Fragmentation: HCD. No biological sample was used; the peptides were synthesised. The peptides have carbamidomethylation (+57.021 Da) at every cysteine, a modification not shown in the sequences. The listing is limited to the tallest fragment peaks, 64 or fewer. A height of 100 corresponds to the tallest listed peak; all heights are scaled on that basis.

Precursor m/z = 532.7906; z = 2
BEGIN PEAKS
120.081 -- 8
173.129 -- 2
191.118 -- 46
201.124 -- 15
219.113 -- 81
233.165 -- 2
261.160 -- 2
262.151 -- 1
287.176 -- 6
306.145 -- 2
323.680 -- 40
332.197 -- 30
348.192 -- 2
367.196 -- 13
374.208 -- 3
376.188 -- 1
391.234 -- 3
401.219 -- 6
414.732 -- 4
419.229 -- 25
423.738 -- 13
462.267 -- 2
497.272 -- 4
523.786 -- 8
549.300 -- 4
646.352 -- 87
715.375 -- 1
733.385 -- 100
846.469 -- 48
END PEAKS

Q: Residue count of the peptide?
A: The peptide is 10 residues long.

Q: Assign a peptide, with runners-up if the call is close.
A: AFISPSSLSR
Est. probability: 99%
Other candidates: none found

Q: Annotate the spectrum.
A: 120.081 [imm(F)], 173.129 [IS-CO internal], 191.118 [a2], 201.124 [IS internal], 219.113 [b2], 233.165 [FI-CO internal], 261.160 [FI internal], 262.151 [y2], 323.680 [y6^2+], 332.197 [b3], 348.192 [FIS internal], 367.196 [y7^2+], 391.234 [a4], 401.219 [b4-H2O], 414.732 [y8-H2O^2+], 419.229 [b4], 423.738 [y8^2+], 462.267 [y4], 497.272 [y9^2+], 523.786 [prec-H2O^2+], 549.300 [y5], 646.352 [y6], 715.375 [y7-H2O], 733.385 [y7], 846.469 [y8]

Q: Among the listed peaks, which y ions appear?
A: y2, y4, y5, y6, y7, y8 and y9.

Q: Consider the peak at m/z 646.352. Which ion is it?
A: m/z: 646.352 | Ion: y6 | Description: the last 6 residues (PSSLSR), charge 1+

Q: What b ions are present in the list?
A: b2, b3 and b4.